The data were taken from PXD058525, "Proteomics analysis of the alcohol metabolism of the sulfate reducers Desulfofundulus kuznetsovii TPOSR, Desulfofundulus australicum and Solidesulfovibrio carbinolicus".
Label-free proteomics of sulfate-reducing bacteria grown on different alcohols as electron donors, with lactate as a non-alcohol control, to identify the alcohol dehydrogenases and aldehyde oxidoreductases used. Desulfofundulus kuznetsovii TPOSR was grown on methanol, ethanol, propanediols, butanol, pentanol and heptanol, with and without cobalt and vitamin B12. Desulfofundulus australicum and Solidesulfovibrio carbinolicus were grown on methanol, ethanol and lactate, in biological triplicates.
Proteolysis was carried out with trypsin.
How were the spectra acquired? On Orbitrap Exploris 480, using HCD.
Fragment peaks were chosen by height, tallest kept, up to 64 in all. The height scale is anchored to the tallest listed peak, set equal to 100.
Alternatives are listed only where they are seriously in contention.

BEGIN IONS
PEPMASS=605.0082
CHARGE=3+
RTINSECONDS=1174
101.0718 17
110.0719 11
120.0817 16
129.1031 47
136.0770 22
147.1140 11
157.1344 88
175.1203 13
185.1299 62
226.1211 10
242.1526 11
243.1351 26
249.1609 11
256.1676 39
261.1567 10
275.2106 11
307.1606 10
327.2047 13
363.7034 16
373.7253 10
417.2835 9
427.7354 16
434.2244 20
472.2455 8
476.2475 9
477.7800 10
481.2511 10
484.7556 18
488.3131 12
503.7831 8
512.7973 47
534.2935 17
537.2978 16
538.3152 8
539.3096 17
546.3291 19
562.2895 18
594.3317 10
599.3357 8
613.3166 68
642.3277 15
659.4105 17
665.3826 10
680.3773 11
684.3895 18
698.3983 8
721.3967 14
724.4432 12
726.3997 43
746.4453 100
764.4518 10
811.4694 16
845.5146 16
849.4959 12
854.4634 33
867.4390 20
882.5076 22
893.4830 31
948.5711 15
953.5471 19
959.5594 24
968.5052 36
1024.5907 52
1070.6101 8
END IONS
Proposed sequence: MRPVELQNVSLEAAKK
How sure: confident, 99%
PTMs: none | Precursor error: +5.5 ppm | Measured neutral mass: 1812.003 Da | Order taken from the database: M1-V4
Assigned peaks:
m/z 101.0718: Imm-Q
m/z 129.1031: y1-H2O+
m/z 147.1140: y1+
m/z 275.2106: y2+
m/z 307.1606: b5++
m/z 363.7034: b6++
m/z 373.7253: y7++
m/z 417.2835: y4+
m/z 427.7354: b7++
m/z 476.2475: b8-NH3++
m/z 484.7556: b8++
m/z 534.2935: b9++
m/z 546.3291: y5+
m/z 599.3357: prec-NH3+++
m/z 613.3166: b5+
m/z 659.4105: y6+
m/z 665.3826: y12++
m/z 726.3997: b6+
m/z 746.4453: y7+
m/z 845.5146: y8+
m/z 854.4634: b7+
m/z 959.5594: y9+
m/z 968.5052: b8+
m/z 1070.6101: y10-NH3+
Apparently also in the isolation window: AIAAASHVKVEL (2+, m/z 604.86): b2+ 185.1299, b3+ 256.1676, b4+ 327.2047, y4+ 488.3131, y6+ 724.4432, y7+ 811.4694, b9+ 849.4959, y8+ 882.5076, b10+ 948.5711, y9+ 953.5471, y10+ 1024.5907